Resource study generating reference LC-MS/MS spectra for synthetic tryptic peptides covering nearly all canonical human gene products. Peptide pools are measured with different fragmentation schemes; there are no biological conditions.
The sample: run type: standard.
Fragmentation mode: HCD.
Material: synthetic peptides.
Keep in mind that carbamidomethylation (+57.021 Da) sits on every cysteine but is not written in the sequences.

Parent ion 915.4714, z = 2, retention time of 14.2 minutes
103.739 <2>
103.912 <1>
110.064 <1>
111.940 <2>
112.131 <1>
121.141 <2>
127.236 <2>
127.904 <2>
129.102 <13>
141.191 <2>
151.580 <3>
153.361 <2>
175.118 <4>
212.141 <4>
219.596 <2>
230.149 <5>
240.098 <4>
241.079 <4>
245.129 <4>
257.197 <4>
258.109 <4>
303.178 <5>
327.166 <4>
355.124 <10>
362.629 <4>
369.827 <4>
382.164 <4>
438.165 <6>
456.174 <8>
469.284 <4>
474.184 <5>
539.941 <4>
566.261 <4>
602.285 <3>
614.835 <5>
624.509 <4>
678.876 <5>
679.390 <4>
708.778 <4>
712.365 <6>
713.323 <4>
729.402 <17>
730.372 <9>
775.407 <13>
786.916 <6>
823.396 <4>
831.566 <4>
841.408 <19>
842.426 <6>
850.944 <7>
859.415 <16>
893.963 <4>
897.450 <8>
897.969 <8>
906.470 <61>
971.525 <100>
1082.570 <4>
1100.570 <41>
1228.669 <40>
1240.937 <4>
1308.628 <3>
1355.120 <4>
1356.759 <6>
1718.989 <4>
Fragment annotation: {"175.118": "y(1)", "212.141": "int(TK-H2O)", "230.149": "int(TK)", "240.098": "b(2)-H2O", "241.079": "b(2)-NH3", "257.197": "int(KK)", "258.109": "b(2)", "303.178": "y(2)", "355.124": "b(3)-H2O", "456.174": "b(4)-H2O", "474.184": "b(4)", "602.285": "b(5)", "614.835": "y(11)++", "678.876": "y(12)++", "712.365": "b(6)-H2O", "729.402": "y(13)++", "730.372": "b(6)", "775.407": "y(7)", "786.916": "y(14)++", "841.408": "b(7)-H2O", "842.426": "y(15)-NH3++", "850.944": "y(15)++", "859.415": "b(7)", "906.470": "p-H2O++", "971.525": "y(9)", "1082.570": "y(10)-H2O", "1100.570": "y(10)", "1228.669": "y(11)", "1356.759": "y(12)"}
Best match: EQDTKKEPVSTNAVQR 0.99
Modified residues: none
Chemical formula: C75H128N24O29
Explained intensity: 77%
Residues the ladder does not order: P8-V9, S10-V14